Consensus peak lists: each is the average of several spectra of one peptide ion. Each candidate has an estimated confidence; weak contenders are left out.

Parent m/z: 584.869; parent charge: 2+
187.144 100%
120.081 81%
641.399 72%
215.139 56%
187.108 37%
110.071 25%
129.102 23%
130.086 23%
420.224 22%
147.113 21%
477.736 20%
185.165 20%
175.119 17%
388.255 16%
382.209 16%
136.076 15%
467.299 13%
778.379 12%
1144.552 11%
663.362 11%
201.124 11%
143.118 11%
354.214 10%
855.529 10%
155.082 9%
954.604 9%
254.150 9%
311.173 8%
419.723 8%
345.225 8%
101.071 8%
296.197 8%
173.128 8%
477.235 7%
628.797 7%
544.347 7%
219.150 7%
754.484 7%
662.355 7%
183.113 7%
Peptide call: TLVTLPGVGALK
Confidence: very strong
Formula: C54H97N13O15
Calculated monoisotopic mass: 1167.7227 Da
Matched intensity: 54%
Bonds covered: 7 of 11
Protein: N-acetylneuraminate lyase (nanA, P0A6L4)
Species: Escherichia coli
Stretches of unproven order: T1-L2, G7-V8, G9-L11
Peaks accounted for: 129.102 (y1-H2O) | 130.086 (y1-NH3) | 147.113 (y1) | 155.082 (PG internal) | 173.128 (VT-CO internal) | 183.113 (VT-H2O internal) | 187.144 (a2) | 201.124 (VT internal) | 215.139 (b2) | 254.150 (PGV internal) | 296.197 (b3-H2O) | 311.173 (PGVG internal) | 382.209 (PGVGA internal) | 388.255 (y4) | 544.347 (y6) | 641.399 (y7) | 754.484 (y8) | 855.529 (y9) | 954.604 (y10)

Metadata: Organism(s): Escherichia coli. Precursor fragmentation: HCD.